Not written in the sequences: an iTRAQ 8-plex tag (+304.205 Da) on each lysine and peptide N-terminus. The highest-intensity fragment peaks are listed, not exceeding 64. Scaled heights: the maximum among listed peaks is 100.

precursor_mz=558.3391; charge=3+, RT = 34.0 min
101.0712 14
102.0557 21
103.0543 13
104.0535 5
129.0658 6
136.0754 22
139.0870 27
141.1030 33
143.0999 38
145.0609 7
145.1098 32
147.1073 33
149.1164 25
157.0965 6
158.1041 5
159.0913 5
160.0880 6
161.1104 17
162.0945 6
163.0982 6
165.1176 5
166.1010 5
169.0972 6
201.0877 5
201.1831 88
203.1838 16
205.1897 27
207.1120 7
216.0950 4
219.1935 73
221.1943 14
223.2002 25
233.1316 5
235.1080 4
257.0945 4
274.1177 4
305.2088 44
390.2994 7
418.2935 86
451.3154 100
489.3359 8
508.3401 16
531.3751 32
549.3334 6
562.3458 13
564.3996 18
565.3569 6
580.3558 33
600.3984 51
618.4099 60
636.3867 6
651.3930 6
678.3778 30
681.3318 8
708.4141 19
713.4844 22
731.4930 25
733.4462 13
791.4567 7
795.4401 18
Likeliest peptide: IISIFSGAEK [99%]
Formula: C63[13C]14H129N17[15N]2O21 | Monoisotopic mass: 1672.0021 Da | Precursor error: -3.9 ppm | Intensity explained: 43% | Bond coverage: 9 of 9 | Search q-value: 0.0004 | From protein: non-specific serine/threonine protein kinase (A0A3Q1G3L7) | Residues: 54-63 | Taxon: Acanthochromis polyacanthus | Observed mass: 1671.995 Da | Stretches of unproven order: none
Peak identities:
102.0557	imm. E
216.0950	internal SGA
305.2088	cleaved tag
390.2994	a1+
418.2935	b1+
451.3154	y1+
531.3751	b2+
562.3458	y2-H2O+
580.3558	y2+
600.3984	b3-H2O+
618.4099	b3+
651.3930	y3+
708.4141	y4+
713.4844	b4-H2O+
731.4930	b4+
795.4401	y5+

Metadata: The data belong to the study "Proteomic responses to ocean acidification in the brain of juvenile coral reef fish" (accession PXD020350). The material is from Acanthochromis polyacanthus. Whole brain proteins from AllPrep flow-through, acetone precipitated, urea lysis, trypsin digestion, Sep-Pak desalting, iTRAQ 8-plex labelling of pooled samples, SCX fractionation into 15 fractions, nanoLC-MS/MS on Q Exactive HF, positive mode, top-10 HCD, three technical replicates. Sample details: material: whole brain; time: juvenile, 5 weeks old; extract: protein, tryptic peptides, SCX fractionated; mixed channels: control and elevated CO2 (short-term, long-term, inter-generational) for sensitive and tolerant parental phenotypes. Digestion enzyme: trypsin. The instrument was Q Exactive HF.